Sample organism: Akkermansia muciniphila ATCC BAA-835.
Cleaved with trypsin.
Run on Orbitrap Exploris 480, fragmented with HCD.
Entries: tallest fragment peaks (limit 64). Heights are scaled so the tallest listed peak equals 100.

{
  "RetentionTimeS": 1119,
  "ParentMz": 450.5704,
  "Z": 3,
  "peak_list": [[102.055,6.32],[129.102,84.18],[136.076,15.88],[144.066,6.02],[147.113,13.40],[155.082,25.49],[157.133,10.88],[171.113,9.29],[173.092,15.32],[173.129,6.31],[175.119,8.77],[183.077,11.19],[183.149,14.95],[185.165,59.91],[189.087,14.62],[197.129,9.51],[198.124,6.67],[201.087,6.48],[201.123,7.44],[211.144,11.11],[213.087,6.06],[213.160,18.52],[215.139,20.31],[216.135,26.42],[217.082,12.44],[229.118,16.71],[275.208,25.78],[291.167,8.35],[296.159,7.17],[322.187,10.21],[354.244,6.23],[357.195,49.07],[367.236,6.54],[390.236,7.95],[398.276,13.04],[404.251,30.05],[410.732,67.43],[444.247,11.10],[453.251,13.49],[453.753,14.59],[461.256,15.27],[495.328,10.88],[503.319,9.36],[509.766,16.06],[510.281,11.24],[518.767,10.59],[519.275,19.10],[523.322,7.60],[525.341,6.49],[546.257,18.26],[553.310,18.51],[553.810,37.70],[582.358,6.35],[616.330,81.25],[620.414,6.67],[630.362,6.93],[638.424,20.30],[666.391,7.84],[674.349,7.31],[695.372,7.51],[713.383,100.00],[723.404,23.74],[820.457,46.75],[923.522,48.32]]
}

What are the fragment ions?
147.113,y_1 +K
275.208,y_2 +K
390.236,y_3 +D
503.319,y_4 +L
723.404,y_6 +GY
820.457,y_7 +P
410.732,y_7 2+
461.256,y_8 2+ +T
518.767,y_9 2+ +D
201.087,b_2 +EA
129.102,y_1-H2O
509.766,y_9-H2O 2+
183.077,b_2-H2O
296.159,b_3-H2O
102.055,a_1
173.092,a_2
546.257,int. PGYLD
674.349,int. PGYLDK
136.076,immonium Y

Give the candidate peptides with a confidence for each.
EALDTPGYLDKK (confidence 99%)
Further peaks fit a co-eluting peptide: LVSKPLPPDLGSK/3 at m/z 450.94, with b_2 213.160, y_3 291.167, y_4 404.251, y_5 519.275, b_5 525.341, y_6 616.330, b_6 638.424, y_7 713.383, y_9 923.522